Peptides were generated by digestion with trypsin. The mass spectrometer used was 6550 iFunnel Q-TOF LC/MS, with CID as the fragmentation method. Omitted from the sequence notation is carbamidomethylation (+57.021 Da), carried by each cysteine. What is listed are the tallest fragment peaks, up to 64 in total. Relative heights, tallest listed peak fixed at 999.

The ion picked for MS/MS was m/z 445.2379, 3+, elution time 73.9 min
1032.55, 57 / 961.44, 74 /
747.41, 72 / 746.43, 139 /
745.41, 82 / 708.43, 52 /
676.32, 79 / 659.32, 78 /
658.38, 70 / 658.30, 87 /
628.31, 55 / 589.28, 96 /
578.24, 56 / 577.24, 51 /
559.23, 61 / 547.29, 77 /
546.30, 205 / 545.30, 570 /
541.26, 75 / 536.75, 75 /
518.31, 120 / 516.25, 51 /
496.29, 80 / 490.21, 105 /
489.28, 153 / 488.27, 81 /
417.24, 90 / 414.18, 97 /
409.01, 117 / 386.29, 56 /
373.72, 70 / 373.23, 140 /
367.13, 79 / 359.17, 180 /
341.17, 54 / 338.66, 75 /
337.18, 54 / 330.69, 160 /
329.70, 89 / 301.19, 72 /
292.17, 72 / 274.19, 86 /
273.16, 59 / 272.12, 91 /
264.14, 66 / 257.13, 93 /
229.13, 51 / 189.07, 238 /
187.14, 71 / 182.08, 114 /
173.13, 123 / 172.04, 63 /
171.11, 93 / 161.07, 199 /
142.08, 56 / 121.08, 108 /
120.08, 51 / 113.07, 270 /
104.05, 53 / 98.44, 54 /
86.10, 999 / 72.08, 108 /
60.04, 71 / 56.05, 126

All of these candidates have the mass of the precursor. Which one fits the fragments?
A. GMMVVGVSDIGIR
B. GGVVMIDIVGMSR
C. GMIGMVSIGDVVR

Choice C, GMIGMVSIGDVVR. A count of matched b and y ions gives 2 for A, 0 for B and 14 for C.

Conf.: 99%
Assigned peaks: 60.04 [S immonium], 72.08 [V immonium], 86.10 [L/I immonium], 104.05 [M immonium], 161.07 [a2], 189.07 [b2], 273.16 [y5²⁺], 274.19 [y2], 329.70 [y6²⁺], 341.17 [b4-H2O], 359.17 [b4], 488.27 [y9²⁺], 490.21 [b5], 545.30 [y5], 589.28 [b6], 658.30 [b7-H2O], 658.38 [y6], 676.32 [b7], 745.41 [y7], 961.44 [b10], 1032.55 [y10]